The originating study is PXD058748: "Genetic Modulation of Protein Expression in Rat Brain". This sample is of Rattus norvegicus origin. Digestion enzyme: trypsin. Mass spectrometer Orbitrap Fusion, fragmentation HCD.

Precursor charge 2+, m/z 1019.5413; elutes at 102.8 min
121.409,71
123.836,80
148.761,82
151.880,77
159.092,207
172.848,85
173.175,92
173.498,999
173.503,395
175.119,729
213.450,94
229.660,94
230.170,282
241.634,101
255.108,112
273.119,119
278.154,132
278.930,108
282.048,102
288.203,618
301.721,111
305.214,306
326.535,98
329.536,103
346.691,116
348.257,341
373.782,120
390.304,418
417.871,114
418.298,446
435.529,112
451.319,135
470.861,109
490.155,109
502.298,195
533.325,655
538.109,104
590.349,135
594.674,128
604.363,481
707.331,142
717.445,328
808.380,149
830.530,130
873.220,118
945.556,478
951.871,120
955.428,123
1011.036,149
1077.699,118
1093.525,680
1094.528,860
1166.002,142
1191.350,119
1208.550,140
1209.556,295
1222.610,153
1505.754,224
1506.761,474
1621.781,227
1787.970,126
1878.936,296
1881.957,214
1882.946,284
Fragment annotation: y_1 (175.119); y_7 (707.331); y_8 (808.380); y_10 (1093.525); y_11 (1208.550); y_14 (1505.754); b_1 (418.298); b_2 (533.325); b_3 (604.363); b_4 (717.445); b_5 (830.530); b_6 (945.556); y_2-NH3 (273.119); a_1 (390.304); p-NH3^2 (1011.036); Imm-W (159.092); intact tag (305.214); y_10+i (1094.528)
First choice: [+304.2071]-IDALLDWVTSVGSSDR (99%)
Modified residues: a TMTpro tag on the N-terminus | Molecular formula: C83[13C]7H145N21[15N]2O30 | Share of listed intensity explained: 44% | Cleavages seen: 9 of 15 | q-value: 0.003 | Order taken from the database: W7-V8, S10-D15